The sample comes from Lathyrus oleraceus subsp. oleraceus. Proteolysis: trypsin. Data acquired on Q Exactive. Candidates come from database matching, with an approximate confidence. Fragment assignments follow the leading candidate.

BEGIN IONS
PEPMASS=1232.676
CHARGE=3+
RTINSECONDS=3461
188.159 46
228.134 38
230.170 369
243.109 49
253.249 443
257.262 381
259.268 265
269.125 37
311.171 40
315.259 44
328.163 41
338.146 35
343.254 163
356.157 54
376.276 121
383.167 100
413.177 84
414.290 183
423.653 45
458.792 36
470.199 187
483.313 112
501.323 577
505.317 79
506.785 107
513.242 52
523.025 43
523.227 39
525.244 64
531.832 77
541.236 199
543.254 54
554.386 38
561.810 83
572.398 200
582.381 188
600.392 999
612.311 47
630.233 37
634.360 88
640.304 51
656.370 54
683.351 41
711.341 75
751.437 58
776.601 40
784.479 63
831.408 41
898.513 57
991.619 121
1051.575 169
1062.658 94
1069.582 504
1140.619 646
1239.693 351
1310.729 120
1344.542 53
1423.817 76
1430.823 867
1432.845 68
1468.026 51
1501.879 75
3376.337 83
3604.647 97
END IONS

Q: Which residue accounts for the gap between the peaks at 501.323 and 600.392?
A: Spacing 99.069 -> valine (V), residue mass 99.068.

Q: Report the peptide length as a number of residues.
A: It has 36 residues.

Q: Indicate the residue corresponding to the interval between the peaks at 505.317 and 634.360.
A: They sit 129.043 apart, and that matches glutamate (E) (residue mass 129.043).

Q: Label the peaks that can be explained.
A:
376.276 → y1 +K[TMT6plex]
505.317 → y2 +E
634.360 → y3 +E
991.619 → y4 +K[TMT6plex]
1062.658 → y5 +A
531.832 → y5++
1430.823 → y9
751.437 → y10++ +A
343.254 → b1 +[TMT6plex]-L
414.290 → b2 +A
501.323 → b3 +S
600.392 → b4 +V
784.479 → b6 +PS
898.513 → b8 +GG
1069.582 → b11 +GGG
1140.619 → b12 +A
1239.693 → b13 +V
1310.729 → b14 +A
1423.817 → b15 +L
483.313 → b3-H2O
582.381 → b4-H2O
1051.575 → b11-H2O
315.259 → a1
572.398 → a4
228.134 → internal GAV
243.109 → internal GGGA
311.171 → internal AAAP
356.157 → internal PSGGG
413.177 → internal PSGGGG
230.170 → whole tag

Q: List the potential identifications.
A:
- [TMT6plex]-LASVPSGGGGGAVALSAASGGGAAAAAPAAEAK[TMT6plex]EEK[TMT6plex] - 0.99

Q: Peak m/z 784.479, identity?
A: Identity of m/z 784.479: b6 - the first 6 residues (LASVPS), charge 1+.